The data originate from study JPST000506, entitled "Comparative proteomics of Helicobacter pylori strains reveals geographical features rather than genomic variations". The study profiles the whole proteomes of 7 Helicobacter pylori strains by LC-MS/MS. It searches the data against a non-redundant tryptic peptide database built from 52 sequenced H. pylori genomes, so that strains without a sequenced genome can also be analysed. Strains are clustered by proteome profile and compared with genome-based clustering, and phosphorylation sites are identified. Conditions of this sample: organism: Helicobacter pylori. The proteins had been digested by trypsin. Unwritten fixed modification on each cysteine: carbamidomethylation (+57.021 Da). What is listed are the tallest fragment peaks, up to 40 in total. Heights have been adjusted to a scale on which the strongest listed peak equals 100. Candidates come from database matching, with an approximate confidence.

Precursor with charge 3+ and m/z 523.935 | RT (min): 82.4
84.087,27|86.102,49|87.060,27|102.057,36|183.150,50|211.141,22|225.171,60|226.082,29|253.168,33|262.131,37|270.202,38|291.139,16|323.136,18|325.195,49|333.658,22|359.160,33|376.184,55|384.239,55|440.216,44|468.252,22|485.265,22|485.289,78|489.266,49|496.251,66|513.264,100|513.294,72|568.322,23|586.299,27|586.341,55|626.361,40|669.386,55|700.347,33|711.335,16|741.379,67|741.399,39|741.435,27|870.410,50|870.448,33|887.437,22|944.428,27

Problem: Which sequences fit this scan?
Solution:
1. RLNELDENPINDK | 99%

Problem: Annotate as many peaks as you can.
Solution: y3 at 376.184, y4 at 489.266, y8 at 944.428, b3 at 384.239, b5 at 626.361, b6 at 741.379, b7 at 870.448, y3-NH3 at 359.160, b2-NH3 at 253.168, b4-NH3 at 496.251, int. PIND at 440.216

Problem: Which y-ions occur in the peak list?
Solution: y3, y4 and y8.

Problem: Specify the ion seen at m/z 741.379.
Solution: The identity of the m/z 741.379 peak is b6: the first 6 residues (RLNELD), charge 1+.

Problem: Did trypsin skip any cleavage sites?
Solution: Missed after R1; count 1.

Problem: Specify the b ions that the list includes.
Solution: b3, b5, b6 and b7.